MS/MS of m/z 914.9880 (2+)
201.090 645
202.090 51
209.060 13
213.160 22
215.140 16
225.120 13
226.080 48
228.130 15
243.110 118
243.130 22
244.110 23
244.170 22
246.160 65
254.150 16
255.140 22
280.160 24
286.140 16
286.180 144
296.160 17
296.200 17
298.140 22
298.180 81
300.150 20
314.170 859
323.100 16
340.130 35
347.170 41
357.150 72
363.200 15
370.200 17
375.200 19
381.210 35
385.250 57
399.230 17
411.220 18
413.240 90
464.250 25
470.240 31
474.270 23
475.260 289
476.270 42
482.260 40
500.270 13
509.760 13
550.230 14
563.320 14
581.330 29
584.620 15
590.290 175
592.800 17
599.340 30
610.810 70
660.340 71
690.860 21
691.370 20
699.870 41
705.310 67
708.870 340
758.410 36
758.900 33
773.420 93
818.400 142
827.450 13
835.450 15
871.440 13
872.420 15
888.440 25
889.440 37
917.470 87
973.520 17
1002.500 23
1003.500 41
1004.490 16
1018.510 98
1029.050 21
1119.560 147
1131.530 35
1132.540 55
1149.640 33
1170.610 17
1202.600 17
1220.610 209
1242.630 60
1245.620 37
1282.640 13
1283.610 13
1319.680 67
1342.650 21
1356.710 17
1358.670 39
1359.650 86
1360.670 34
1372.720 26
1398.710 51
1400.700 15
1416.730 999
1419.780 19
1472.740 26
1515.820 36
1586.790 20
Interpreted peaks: 347.170 is y(3), 475.260 is y(4), 590.290 is y(5), 705.310 is y(6), 818.400 is y(7), 917.470 is y(8), 1018.510 is y(9), 509.760 is y(9)^2+, 1119.560 is y(10), 1220.610 is y(11), 610.810 is y(11)^2+, 1319.680 is y(12), 660.340 is y(12)^2+, 1416.730 is y(13), 708.870 is y(13)^2+, 1515.820 is y(14), 758.410 is y(14)^2+, 201.090 is b(2), 314.170 is b(3), 413.240 is b(4), 1202.600 is y(11)-H2O, 1398.710 is y(13)-H2O, 699.870 is y(13)-H2O^2+, 296.160 is b(3)-H2O, 286.180 is a(3), 213.160 is internal IV, 500.270 is internal PVTTT, 599.340 is internal PVTTTV
Peptide call: AEIVPVTTTVLDDKGDR
Assignment confidence: firm, 99%
Mods: none | Formula: C78H133N21O29 | Theoretical neutral mass: 1827.9578 Da | Precursor mass error: +2.0 ppm | Matched intensity: 69% | Backbone bonds with an ion: 13 of 16 | Residues whose order the peaks leave open: A1-E2, G15-R17

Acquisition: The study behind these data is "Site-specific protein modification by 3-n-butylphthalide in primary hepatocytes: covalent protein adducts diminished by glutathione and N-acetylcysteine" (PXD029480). Material from Rattus norvegicus was analysed. Proteins were digested with trypsin. The measurements were made on Q Exactive HF-X.